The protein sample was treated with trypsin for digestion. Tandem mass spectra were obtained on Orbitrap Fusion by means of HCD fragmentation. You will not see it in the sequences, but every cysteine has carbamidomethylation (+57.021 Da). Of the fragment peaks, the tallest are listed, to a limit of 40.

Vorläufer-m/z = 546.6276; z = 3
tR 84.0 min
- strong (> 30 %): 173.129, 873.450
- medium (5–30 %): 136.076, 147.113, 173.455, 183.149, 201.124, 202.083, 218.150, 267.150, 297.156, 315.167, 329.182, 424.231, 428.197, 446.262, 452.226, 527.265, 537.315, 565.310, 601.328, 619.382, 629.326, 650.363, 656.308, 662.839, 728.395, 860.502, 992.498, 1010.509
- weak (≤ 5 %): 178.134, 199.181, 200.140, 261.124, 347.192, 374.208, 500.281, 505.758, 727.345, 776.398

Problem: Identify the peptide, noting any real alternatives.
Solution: SLLSNLHPAQMVEAK (0.99)

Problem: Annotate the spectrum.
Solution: 173.129 a2; 873.450 y8; 201.124 b2; 147.113 y1; 218.150 y2; 297.156 internal-PAQ; 315.167 internal-LSN; 992.498 y9-H2O; 428.197 internal-PAQM; 452.226 internal-SNLH; 329.182 y3-H2O; 662.839 y12²⁺; 1010.509 y9; 202.083 internal-SN; 527.265 internal-PAQMV; 656.308 internal-PAQMVE; 446.262 y4; 776.398 y7; 505.758 y9²⁺; 200.140 y2-H2O; 374.208 b7-H2O²⁺; 347.192 y3
Looks chimeric with: RTLEEVYEPYLVK/3 at m/z 546.96, with 500.281 b4; 619.382 y5; 629.326 b5; 728.395 b6